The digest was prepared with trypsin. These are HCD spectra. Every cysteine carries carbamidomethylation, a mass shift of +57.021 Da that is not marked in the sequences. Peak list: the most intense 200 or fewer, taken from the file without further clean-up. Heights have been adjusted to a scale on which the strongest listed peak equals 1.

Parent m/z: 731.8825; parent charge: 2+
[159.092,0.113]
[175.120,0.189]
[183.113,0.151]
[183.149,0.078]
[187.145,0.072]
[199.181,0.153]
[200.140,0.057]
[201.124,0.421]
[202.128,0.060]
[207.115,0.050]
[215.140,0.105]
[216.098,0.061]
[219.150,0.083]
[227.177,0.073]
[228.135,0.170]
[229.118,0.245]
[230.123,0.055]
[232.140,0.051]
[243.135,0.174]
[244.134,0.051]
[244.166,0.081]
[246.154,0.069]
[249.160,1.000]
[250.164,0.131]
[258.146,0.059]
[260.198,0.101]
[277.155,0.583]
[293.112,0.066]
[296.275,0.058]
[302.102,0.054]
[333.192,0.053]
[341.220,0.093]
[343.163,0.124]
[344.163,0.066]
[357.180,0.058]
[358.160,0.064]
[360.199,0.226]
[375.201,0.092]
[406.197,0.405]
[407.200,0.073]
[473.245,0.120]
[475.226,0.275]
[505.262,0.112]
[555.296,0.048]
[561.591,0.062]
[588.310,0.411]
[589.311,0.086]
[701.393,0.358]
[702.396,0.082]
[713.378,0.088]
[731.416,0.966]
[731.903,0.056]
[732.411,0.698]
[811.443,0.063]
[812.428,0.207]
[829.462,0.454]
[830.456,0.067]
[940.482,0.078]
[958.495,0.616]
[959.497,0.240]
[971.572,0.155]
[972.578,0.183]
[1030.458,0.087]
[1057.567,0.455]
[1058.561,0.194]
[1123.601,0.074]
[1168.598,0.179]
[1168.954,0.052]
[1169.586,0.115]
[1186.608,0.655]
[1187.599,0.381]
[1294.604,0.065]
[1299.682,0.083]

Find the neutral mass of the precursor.
Computed: 1461.750 Da. Method: (m/z − 1.00728) × 2.

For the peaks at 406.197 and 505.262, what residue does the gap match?
The peaks are 99.065 apart, matching valine (V) with residue mass 99.068.

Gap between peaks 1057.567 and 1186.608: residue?
Difference 129.041, in line with glutamate (E) (residue mass 129.043).

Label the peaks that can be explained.
y1 = 175.12, y2 = 246.15, y3 = 360.20, y4 = 475.23, y5 = 588.31, y6 = 701.39, y8 = 958.50, y9 = 1057.57, y10 = 1186.61, y11 = 1299.68, b2 = 277.16, b3 = 406.20, b4 = 505.26, y7-18 = 811.44, y7-17 = 812.43, y8-18 = 940.48, y10-18 = 1168.60, y10-17 = 1169.59, a2 = 249.16, LI-28 internal = 199.18, EV-28 internal = 201.12, LE-28 internal = 215.14, LI internal = 227.18, EV internal = 229.12, LE internal = 243.14, IDN internal = 343.16, EVE internal = 358.16, EV-28 internal M+1 = 202.13, EV internal M+1 = 230.12, a2 M+1 = 250.16, b3 M+1 = 407.20, y5 M+1 = 589.31, y6 M+1 = 702.40, y8 M+1 = 959.50, y9 M+1 = 1058.56

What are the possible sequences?
YLEVEQLIDNAR - 99%

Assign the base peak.
What appears at m/z 249.160 is a2, namely the first 2 residues (YL), charge 1+, minus CO.

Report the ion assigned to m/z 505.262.
m/z 505.262 is assigned as b4, that is, the first 4 residues (YLEV), charge 1+.

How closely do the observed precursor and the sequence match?
Calculated m/z 731.8805 implies an error of +2.8 ppm.